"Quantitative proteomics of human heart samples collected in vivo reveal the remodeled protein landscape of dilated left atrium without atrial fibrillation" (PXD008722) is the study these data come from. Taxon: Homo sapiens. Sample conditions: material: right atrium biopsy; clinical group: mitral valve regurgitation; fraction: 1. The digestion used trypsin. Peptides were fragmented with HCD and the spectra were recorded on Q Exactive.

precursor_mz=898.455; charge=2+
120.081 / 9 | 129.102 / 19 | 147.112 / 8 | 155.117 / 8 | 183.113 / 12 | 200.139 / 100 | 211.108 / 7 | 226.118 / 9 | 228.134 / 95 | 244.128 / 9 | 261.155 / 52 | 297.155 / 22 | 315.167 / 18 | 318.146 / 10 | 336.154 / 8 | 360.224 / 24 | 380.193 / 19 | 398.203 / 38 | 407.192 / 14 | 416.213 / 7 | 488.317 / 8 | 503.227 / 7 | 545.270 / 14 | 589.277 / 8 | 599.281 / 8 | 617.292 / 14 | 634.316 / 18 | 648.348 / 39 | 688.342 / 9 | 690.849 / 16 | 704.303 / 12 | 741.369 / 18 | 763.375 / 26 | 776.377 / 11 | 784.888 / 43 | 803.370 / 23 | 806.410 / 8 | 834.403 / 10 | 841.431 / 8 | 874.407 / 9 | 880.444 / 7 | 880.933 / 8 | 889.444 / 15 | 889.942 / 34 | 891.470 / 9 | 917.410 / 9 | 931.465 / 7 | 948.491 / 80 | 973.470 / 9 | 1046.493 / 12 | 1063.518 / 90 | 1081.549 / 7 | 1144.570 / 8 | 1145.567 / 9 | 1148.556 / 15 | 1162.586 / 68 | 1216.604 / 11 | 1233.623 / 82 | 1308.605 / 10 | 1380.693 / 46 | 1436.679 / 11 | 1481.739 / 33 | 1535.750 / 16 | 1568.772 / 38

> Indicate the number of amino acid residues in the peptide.
Residues: 16.

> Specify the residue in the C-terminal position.
Lysine, K.

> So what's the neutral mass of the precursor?
Multiplying (m/z − 1.00728) by 2 gives a neutral mass of 1794.895 Da.

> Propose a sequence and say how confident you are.
NLSTFAVDGKDC[+57.0215]KVNK - secure

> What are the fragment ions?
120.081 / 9 immonium F | 129.102 / 19 y1-18 | 147.112 / 8 y1 | 155.117 / 8 ? | 183.113 / 12 ? | 200.139 / 100 a2 | 211.108 / 7 b2-17 | 226.118 / 9 ? | 228.134 / 95 b2 | 244.128 / 9 y2-17 | 261.155 / 52 y2 | 297.155 / 22 b3-18 | 315.167 / 18 b3 | 318.146 / 10 int. STF-18 | 336.154 / 8 int. STF | 360.224 / 24 y3 | 380.193 / 19 ? | 398.203 / 38 b4-18 | 407.192 / 14 int. STFA | 416.213 / 7 b4 | 488.317 / 8 y4 | 503.227 / 7 int. DC[+57.0215]KV | 545.270 / 14 b5-18 | 589.277 / 8 ? | 599.281 / 8 ? | 617.292 / 14 b6-17 | 634.316 / 18 b6 | 648.348 / 39 y5 | 688.342 / 9 ? | 690.849 / 16 y12^2 | 704.303 / 12 ? | 741.369 / 18 y13^2 | 763.375 / 26 y6 | 776.377 / 11 y14-17^2 | 784.888 / 43 y14^2 | 803.370 / 23 ? | 806.410 / 8 ? | 834.403 / 10 ? | 841.431 / 8 y15^2 | 874.407 / 9 ? | 880.444 / 7 ? | 880.933 / 8 ? | 889.444 / 15 p-18^2 | 889.942 / 34 p-17^2 | 891.470 / 9 y7 | 917.410 / 9 ? | 931.465 / 7 y8-17 | 948.491 / 80 y8 | 973.470 / 9 ? | 1046.493 / 12 y9-17 | 1063.518 / 90 y9 | 1081.549 / 7 ? | 1144.570 / 8 y10-18 | 1145.567 / 9 y10-17 | 1148.556 / 15 b11 | 1162.586 / 68 y10 | 1216.604 / 11 y11-17 | 1233.623 / 82 y11 | 1308.605 / 10 ? | 1380.693 / 46 y12 | 1436.679 / 11 b13 | 1481.739 / 33 y13 | 1535.750 / 16 b14 | 1568.772 / 38 y14

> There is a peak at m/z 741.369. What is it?
Peak at m/z 741.369, assigned y13^2: the last 13 residues (TFAVDGKDCKVNK), charge 2+.

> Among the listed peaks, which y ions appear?
y1, y2, y3, y4, y5, y6, y7, y8, y9, y10, y11, y12, y13, y14 and y15.

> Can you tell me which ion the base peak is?
The m/z 200.139 peak is a2, meaning the first 2 residues (NL), charge 1+, minus CO.